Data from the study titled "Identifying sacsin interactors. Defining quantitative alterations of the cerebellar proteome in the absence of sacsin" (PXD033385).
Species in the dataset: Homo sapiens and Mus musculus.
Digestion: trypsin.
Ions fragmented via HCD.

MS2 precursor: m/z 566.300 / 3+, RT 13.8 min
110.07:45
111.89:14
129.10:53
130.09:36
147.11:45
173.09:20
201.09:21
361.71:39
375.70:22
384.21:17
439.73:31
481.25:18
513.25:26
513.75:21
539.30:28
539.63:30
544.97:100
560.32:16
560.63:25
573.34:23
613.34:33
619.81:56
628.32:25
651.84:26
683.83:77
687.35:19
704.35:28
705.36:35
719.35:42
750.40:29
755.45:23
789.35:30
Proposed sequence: RTVQQHQM[+15.9949]VNQALK
Probability: 99%
Mods: oxidation on M8
Bonds covered: 9 of 13
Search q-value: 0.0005
Precursor neutral mass: 1695.878 Da
Order taken from the database: R1-Q5
Fragment annotation: immonium H 110.07; y1-H2O 129.10; y1-NH3 130.09; y1 147.11; b6²⁺ 375.70; b7²⁺ 439.73; b8²⁺ 513.25; p-CH4SO³⁺ 544.97; p-NH3³⁺ 560.63; y5 573.34; b5 613.34; b10²⁺ 619.81; b11²⁺ 683.83; b12²⁺ 719.35; b6 750.40; y7-CH4SO 755.45